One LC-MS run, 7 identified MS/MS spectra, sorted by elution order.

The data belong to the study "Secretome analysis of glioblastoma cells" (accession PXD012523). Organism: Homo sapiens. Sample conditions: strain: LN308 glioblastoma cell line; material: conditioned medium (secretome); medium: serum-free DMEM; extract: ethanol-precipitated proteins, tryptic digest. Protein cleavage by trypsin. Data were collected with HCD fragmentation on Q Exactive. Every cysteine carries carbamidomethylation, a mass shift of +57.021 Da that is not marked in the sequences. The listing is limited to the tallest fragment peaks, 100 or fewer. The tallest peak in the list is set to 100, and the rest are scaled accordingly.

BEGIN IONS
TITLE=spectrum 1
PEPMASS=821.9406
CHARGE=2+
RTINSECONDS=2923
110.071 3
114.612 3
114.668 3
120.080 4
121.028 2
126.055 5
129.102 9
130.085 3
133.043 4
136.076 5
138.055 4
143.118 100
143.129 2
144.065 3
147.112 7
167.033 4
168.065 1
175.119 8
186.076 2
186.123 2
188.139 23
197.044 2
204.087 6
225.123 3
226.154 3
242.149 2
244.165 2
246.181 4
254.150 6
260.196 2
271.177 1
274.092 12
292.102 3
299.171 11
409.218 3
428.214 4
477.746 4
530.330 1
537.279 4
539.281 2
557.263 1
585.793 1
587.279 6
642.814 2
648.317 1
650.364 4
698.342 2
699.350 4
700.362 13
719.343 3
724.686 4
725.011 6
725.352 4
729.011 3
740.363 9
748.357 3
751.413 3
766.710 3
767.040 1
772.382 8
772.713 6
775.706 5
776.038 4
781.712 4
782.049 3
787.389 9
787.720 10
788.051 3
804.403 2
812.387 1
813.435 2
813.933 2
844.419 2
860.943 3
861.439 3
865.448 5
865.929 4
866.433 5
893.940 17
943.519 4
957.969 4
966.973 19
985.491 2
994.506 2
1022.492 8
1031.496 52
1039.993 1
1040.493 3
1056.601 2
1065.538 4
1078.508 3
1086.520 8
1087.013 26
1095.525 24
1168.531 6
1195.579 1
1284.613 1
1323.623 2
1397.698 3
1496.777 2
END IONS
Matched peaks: 147.112 [y1 +K]; 246.181 [y2 +V]; 530.330 [y5 +GNL]; 943.519 [y9]; 1056.601 [y10 +I]; 587.279 [b5]; 700.362 [b6 +I]; 985.491 [b9 +PST]; 585.793 [b11 2+ +QG]; 1284.613 [b12 +N]; 642.814 [b12 2+]; 1397.698 [b13 +L]; 699.350 [b13 2+]; 1496.777 [b14 +V]; 129.102 [y1-H2O]; 130.085 [y1-NH3]; 866.433 [b8-H2O]; 1095.525 [b10-H2O]; 740.363 [b14-NH3 2+]; 813.435 [precursor-NH3 2+]; 813.933 [precursor-NH3 2+ 13C]
First choice: SIRDDIPSTQGNLVK
Confidence in the match: 0.99
Other contenders: -
Formula: C69H119N21O25 | Theoretical neutral mass: 1641.8686 Da | Error: -1.2 ppm | Protein's organism: Homo sapiens

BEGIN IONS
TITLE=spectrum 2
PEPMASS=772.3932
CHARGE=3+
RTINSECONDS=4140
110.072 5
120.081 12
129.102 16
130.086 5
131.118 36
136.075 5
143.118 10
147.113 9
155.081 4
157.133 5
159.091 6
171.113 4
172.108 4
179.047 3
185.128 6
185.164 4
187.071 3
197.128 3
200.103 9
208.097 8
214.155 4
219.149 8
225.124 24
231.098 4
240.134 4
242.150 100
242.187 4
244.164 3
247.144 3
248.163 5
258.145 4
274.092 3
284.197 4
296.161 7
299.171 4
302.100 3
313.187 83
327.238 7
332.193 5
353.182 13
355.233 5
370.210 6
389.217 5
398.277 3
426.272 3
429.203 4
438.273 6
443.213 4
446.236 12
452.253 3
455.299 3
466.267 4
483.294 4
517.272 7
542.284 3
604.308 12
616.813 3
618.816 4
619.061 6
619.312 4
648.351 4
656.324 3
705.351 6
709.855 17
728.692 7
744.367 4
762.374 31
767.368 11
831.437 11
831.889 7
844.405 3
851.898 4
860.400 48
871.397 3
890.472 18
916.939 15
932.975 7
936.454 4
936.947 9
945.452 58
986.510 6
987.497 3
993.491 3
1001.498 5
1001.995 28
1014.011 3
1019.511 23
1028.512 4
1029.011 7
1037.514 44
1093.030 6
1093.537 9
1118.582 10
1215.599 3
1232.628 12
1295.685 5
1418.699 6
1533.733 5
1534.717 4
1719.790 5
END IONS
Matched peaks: 147.113 [y1 +K]; 332.193 [y3 +GQ]; 389.217 [y4 +G]; 446.236 [y5 +G]; 517.272 [y6 +A]; 604.308 [y7 +S]; 705.351 [y8 +T]; 353.182 [y8 2+]; 762.374 [y9 +G]; 890.472 [y10 +K]; 1019.511 [y11 +E]; 1118.582 [y12 +V]; 1232.628 [y13 +N]; 616.813 [y13 2+]; 1418.699 [y14 +W]; 709.855 [y14 2+]; 1533.733 [y15 +D]; 767.368 [y15 2+]; 831.889 [y16 2+ +E]; 1719.790 [y17 +G]; 860.400 [y17 2+]; 916.939 [y18 2+ +L]; 945.452 [y19 2+ +G]; 1001.995 [y20 2+ +L]; 1037.514 [y21 2+ +A]; 242.150 [b2 +IQ]; 313.187 [b3 +A]; 426.272 [b4 +L]; 483.294 [b5 +G]; 129.102 [y1-H2O]; 130.086 [y1-NH3]; 258.145 [y2-NH3]; 744.367 [y9-H2O]; 1001.498 [y11-H2O]; 1215.599 [y13-NH3]; 851.898 [y17-NH3 2+]; 936.454 [y19-H2O 2+]; 936.947 [y19-NH3 2+]; 993.491 [y20-NH3 2+]; 1028.512 [y21-H2O 2+]; 1029.011 [y21-NH3 2+]; 1093.030 [y22-NH3 2+]; 225.124 [b2-NH3]; 296.161 [b3-NH3]; 466.267 [b5-NH3]; 214.155 [a2]; 398.277 [a4]; 455.299 [a5]; 143.118 [internal LG-CO]; 157.133 [internal AL-CO]; 171.113 [internal LG]; 172.108 [internal QA-CO]; 185.128 [internal AL]; 187.071 [internal GE]; 200.103 [internal QA]; 284.197 [internal LGL]; 302.100 [internal GED]; 355.233 [internal ALGL]; 370.210 [internal QALG]; 159.091 [W immonium]; 1093.537 [y22-NH3 2+ 13C]
First choice: IQALGLGEDWNVEKGTSAGGGQK
Confidence in the match: 0.99
Other contenders: -
Formula: C99H159N29O35 | Theoretical neutral mass: 2314.1553 Da | Error: +1.0 ppm | Protein's organism: Homo sapiens

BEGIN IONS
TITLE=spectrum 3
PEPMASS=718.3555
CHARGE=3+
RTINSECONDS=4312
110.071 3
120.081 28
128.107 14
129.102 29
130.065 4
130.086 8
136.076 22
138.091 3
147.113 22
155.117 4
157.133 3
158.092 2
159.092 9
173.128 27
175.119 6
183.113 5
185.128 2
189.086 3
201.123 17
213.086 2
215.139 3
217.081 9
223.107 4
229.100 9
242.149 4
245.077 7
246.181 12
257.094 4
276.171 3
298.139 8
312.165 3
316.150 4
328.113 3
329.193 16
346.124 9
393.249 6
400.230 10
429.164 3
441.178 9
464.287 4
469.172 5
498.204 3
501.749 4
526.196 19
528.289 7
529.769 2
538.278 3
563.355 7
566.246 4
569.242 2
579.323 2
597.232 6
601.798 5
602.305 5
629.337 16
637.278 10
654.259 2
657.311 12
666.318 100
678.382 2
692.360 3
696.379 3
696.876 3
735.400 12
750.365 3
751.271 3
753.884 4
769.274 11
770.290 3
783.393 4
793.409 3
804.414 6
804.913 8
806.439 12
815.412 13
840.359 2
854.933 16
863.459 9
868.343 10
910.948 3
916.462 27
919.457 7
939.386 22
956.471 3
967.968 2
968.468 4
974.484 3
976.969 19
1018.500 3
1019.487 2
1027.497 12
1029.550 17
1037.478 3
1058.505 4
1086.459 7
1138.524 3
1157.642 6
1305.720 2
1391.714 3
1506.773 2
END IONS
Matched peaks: 175.119 [y1 +R]; 329.193 [y3 +PG]; 400.230 [y4 +A]; 528.289 [y5 +Q]; 629.337 [y6 +T]; 815.412 [y7 +W]; 916.462 [y8 +T]; 1029.550 [y9 +I]; 1157.642 [y10 +K]; 579.323 [y10 2+]; 696.379 [y12 2+ +SF]; 1506.773 [y13 +D]; 753.884 [y13 2+]; 804.414 [y14 2+ +T]; 854.933 [y15 2+ +T]; 919.457 [y16 2+ +E]; 976.969 [y17 2+ +D]; 1027.497 [y18 2+ +T]; 201.123 [b2 +VT]; 316.150 [b3 +D]; 158.092 [y1-NH3]; 312.165 [y3-NH3]; 910.948 [y16-NH3 2+]; 967.968 [y17-H2O 2+]; 968.468 [y17-NH3 2+]; 1018.500 [y18-H2O 2+]; 183.113 [b2-H2O]; 298.139 [b3-H2O]; 173.128 [a2]; 328.113 [internal TDE-H2O]; 346.124 [internal TDE]; 120.081 [F immonium]; 159.092 [W immonium]; 696.876 [y12 2+ 13C]; 804.913 [y14 2+ 13C]
First choice: VTDETTDSFKITWTQAPGR
Confidence in the match: 0.99
Other contenders: -
Formula: C94H145N25O33 | Theoretical neutral mass: 2152.0437 Da | Error: +0.5 ppm | Protein's organism: Homo sapiens

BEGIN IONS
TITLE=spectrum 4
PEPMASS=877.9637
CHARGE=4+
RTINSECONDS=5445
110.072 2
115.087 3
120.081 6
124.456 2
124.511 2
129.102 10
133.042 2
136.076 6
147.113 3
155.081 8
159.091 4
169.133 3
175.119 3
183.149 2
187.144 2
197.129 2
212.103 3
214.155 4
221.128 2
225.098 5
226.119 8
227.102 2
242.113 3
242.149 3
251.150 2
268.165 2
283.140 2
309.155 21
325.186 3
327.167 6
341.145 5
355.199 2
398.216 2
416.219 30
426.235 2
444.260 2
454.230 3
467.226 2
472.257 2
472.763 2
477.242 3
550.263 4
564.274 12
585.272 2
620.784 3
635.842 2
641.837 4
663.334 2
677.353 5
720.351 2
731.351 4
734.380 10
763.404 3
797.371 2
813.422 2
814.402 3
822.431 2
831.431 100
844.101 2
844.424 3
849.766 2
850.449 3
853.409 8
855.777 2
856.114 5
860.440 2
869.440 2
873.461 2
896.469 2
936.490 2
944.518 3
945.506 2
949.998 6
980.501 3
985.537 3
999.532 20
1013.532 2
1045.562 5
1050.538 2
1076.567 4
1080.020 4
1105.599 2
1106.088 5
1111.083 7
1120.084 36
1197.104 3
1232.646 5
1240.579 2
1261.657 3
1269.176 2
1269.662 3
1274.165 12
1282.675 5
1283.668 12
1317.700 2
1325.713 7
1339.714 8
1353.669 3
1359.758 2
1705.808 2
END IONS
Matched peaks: 175.119 [y1 +R]; 477.242 [y4 +SSQ]; 564.274 [y5 +S]; 677.353 [y6 +I]; 734.380 [y7 +G]; 831.431 [y8 +P]; 416.219 [y8 2+]; 944.518 [y9 +L]; 472.763 [y9 2+]; 1045.562 [y10 +T]; 635.842 [y12 2+ +PQ]; 949.998 [b17 2+]; 999.532 [b18 2+ +V]; 1076.567 [b20 2+ +PG]; 1120.084 [b21 2+ +S]; 1232.646 [b23 2+ +PQ]; 855.777 [b24 3+ +T]; 1339.714 [b25 2+ +L]; 813.422 [y8-H2O]; 814.402 [y8-NH3]; 1111.083 [b21-H2O 2+]; 1274.165 [b24-H2O 2+]; 873.461 [precursor-H2O 4+]; 155.081 [internal GP]; 169.133 [internal VP-CO]; 197.129 [internal VP]; 212.103 [internal GPG]; 226.119 [internal PQ]; 242.113 [internal PGS]; 268.165 [internal LPG]; 283.140 [internal PGQ]; 309.155 [internal PQT-H2O]; 327.167 [internal PQT]; 355.199 [internal PGIS]; 454.230 [internal QEVP]; 467.226 [internal PGSPQ]; 136.076 [Y immonium]; 159.091 [W immonium]; 856.114 [b24 3+ 13C]
First choice: ASSYILSWRPLRGPGQEVPGSPQTLPGISSSQR
Confidence in the match: 0.90
Other contenders: -
Formula: C154H246N46O48 | Theoretical neutral mass: 3507.8223 Da | Error: +1.0 ppm | Protein's organism: Homo sapiens

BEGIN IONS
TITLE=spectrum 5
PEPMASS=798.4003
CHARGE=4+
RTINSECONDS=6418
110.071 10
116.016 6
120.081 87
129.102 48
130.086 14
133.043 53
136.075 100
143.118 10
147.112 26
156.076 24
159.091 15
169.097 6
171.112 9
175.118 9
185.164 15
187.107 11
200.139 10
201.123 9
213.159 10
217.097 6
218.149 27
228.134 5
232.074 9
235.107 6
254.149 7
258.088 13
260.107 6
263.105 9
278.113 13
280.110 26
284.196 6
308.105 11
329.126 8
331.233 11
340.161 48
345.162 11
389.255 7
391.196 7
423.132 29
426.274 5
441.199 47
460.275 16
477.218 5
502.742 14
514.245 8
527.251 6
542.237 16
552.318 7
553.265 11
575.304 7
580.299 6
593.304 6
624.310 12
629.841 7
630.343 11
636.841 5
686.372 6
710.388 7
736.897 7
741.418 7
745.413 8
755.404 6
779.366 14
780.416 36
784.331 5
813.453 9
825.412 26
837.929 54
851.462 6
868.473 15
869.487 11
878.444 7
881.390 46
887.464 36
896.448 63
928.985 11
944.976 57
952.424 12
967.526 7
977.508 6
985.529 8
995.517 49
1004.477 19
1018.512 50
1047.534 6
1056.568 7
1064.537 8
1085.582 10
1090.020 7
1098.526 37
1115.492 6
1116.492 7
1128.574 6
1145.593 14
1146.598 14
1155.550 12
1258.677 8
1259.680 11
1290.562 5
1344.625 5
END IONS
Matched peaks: 147.112 [y1 +K]; 218.149 [y2 +A]; 331.233 [y3 +L]; 460.275 [y4 +E]; 575.304 [y5 +D]; 745.413 [y7 +GI]; 580.299 [y10 2+ +REE]; 636.841 [y11 2+ +I]; 686.372 [y12 2+ +V]; 736.897 [y13 2+ +T]; 780.416 [y14 2+ +S]; 837.929 [y15 2+ +D]; 887.464 [y16 2+ +V]; 944.976 [y17 2+ +D]; 1018.512 [y18 2+ +F]; 1098.526 [y19 2+ +C]; 389.255 [b3 +KLF]; 552.318 [b4 +Y]; 710.388 [b6 +SA]; 825.412 [b7 +D]; 896.448 [b8 +A]; 995.517 [b9 +V]; 1155.550 [b10 +C]; 129.102 [y1-H2O]; 130.086 [y1-NH3]; 200.139 [y2-H2O]; 201.123 [y2-NH3]; 1090.020 [y19-NH3 2+]; 878.444 [b8-H2O]; 977.508 [b9-H2O]; 967.526 [a9]; 143.118 [internal AV-CO]; 171.112 [internal AV]; 185.164 [internal VI-CO]; 213.159 [internal VI]; 235.107 [internal FD-CO]; 260.107 [internal VC]; 263.105 [internal FD]; 280.110 [internal CF-CO]; 308.105 [internal CF]; 423.132 [internal CFD]; 120.081 [F immonium]; 133.043 [C(cam) immonium]; 136.075 [Y immonium]
First choice: KLFYSADAVCFDVDSTVIREEGIDELAK
Confidence in the match: 0.90
Other contenders: -
Formula: C141H220N34O48S | Theoretical neutral mass: 3189.5540 Da | Error: +5.7 ppm | Protein's organism: Homo sapiens

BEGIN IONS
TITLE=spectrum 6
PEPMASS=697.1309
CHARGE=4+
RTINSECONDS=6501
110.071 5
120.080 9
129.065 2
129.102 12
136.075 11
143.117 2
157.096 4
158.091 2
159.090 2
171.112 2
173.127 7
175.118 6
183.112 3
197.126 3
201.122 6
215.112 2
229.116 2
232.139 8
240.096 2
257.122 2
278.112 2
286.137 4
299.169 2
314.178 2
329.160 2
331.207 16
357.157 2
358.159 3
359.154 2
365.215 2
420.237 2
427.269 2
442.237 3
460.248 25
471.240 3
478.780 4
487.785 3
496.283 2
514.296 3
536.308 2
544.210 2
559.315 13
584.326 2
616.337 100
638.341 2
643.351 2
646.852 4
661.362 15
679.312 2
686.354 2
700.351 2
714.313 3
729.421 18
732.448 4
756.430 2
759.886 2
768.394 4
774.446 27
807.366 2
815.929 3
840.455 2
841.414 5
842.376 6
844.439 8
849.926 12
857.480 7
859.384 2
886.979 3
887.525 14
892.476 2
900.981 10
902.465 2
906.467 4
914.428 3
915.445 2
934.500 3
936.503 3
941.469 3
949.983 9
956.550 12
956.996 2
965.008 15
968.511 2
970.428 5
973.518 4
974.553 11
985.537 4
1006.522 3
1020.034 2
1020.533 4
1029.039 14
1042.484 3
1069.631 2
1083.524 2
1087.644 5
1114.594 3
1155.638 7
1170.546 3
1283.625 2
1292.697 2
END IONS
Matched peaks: 175.118 [y1 +R]; 232.139 [y2 +G]; 331.207 [y3 +V]; 460.248 [y4 +E]; 559.315 [y5 +V]; 616.337 [y6 +G]; 729.421 [y7 +I]; 365.215 [y7 2+]; 857.480 [y8 +Q]; 985.537 [y9 +Q]; 1155.638 [y11 +GI]; 1292.697 [y12 +H]; 646.852 [y12 2+]; 768.394 [y14 2+ +NE]; 849.926 [y15 2+ +Y]; 906.467 [y16 2+ +I]; 949.983 [y17 2+ +S]; 1006.522 [y18 2+ +L]; 514.296 [b5]; 661.362 [b6 +F]; 774.446 [b7 +L]; 887.525 [b8 +L]; 974.553 [b9 +S]; 487.785 [b9 2+]; 1087.644 [b10 +I]; 815.929 [b14 2+]; 844.439 [b15 2+ +G]; 900.981 [b16 2+ +I]; 965.008 [b17 2+ +Q]; 1029.039 [b18 2+ +Q]; 686.354 [b18 3+]; 158.091 [y1-NH3]; 215.112 [y2-NH3]; 314.178 [y3-NH3]; 442.237 [y4-H2O]; 840.455 [y8-NH3]; 420.237 [y8-H2O 2+]; 968.511 [y9-NH3]; 638.341 [y12-NH3 2+]; 759.886 [y14-NH3 2+]; 841.414 [y15-NH3 2+]; 941.469 [y17-NH3 2+]; 496.283 [b5-H2O]; 643.351 [b6-H2O]; 756.430 [b7-H2O]; 956.550 [b9-H2O]; 478.780 [b9-H2O 2+]; 1069.631 [b10-H2O]; 1020.034 [b18-H2O 2+]; 1020.533 [b18-NH3 2+]; 129.102 [internal GV-CO]; 143.117 [internal GI-CO]; 157.096 [internal GV]; 171.112 [internal GI]; 173.127 [internal LS-CO]; 183.112 [internal LS-H2O]; 201.122 [internal LS]; 229.116 [internal VE]; 257.122 [internal QQ]; 278.112 [internal YN]; 286.137 [internal GVE]; 299.169 [internal GIQ]; 544.210 [internal YNEH]; 110.071 [H immonium]; 120.080 [F immonium]; 136.075 [Y immonium]
First choice: KGIQSFLLSIYNEHGIQQIGVEVGR
Confidence in the match: 0.99
Other contenders: -
Formula: C125H201N35O37 | Theoretical neutral mass: 2784.4923 Da | Error: +0.8 ppm | Protein's organism: Homo sapiens

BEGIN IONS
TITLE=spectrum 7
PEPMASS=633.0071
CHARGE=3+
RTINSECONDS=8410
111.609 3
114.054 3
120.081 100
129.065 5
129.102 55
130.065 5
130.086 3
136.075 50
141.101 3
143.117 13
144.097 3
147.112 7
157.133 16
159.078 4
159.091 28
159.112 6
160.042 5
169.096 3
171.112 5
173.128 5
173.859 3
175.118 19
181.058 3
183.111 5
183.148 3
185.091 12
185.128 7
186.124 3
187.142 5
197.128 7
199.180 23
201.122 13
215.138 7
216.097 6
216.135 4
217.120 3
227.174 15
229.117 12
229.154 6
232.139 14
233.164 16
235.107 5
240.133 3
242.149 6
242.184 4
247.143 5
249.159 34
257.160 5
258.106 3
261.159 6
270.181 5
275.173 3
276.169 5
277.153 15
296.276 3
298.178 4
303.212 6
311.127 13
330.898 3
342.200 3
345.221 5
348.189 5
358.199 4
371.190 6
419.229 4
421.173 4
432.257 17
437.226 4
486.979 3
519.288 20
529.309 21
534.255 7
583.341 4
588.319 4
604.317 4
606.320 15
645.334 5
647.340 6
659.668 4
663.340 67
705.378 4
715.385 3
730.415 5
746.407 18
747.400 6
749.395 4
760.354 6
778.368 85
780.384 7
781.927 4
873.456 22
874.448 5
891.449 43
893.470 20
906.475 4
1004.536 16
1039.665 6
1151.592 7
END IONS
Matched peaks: 175.118 [y1 +R]; 232.139 [y2 +G]; 345.221 [y3 +I]; 432.257 [y4 +S]; 519.288 [y5 +S]; 606.320 [y6 +S]; 663.340 [y7 +G]; 778.368 [y8 +D]; 891.449 [y9 +L]; 1004.536 [y10 +L]; 1151.592 [y11 +F]; 277.153 [b2 +LY]; 348.189 [b3 +A]; 419.229 [b4 +A]; 534.255 [b5 +D]; 647.340 [b6 +I]; 746.407 [b7 +V]; 893.470 [b8 +F]; 645.334 [y7-H2O]; 760.354 [y8-H2O]; 437.226 [y9-H2O 2+]; 249.159 [a2]; 143.117 [internal IG-CO]; 171.112 [internal IG]; 173.128 [internal SI-CO]; 183.111 [internal SI-H2O]; 199.180 [internal LL-CO]; 201.122 [internal SI]; 227.174 [internal LL]; 229.117 [internal DI]; 233.164 [internal FL-CO]; 235.107 [internal YA]; 247.143 [internal VF]; 258.106 [internal AAD]; 261.159 [internal FL]; 342.200 [internal LLD]; 371.190 [internal AADI]; 421.173 [internal YAAD]; 120.081 [F immonium]; 136.075 [Y immonium]
First choice: LYAADIVFLLDGSSSIGR
Confidence in the match: 0.99
Other contenders: -
Formula: C86H137N21O27 | Theoretical neutral mass: 1895.9993 Da | Error: +0.1 ppm | Protein's organism: Homo sapiens